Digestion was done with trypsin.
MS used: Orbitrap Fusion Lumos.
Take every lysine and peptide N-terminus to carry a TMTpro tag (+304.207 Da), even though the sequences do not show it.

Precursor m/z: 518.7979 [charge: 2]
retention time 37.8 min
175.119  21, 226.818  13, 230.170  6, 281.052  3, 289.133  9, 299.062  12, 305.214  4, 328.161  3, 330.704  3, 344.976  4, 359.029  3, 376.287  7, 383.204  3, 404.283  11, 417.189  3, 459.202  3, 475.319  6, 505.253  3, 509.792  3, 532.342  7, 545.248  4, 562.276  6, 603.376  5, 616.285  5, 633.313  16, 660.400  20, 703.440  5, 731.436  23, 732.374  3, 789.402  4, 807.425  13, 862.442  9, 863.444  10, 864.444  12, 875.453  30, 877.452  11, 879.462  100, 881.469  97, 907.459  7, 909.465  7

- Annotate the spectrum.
  - b6, 731.436
- y1, 175.119
- b5, 660.400
- y7, 633.313
- b1, 404.283
- y2-NH3, 289.133
- a1, 376.287
- b3, 532.342
- b2, 475.319
- y6, 562.276
- y7-NH3, 616.285
- b4, 603.376
- a6, 703.440
- whole tag, 305.214
- y6-NH3, 545.248
- y4-NH3, 417.189
- precursor-H2O 2+, 509.792
- y5, 505.253

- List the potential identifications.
  VAGAGAMR, 99%

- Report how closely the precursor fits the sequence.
  Computed m/z 518.7983, giving -0.7 ppm error.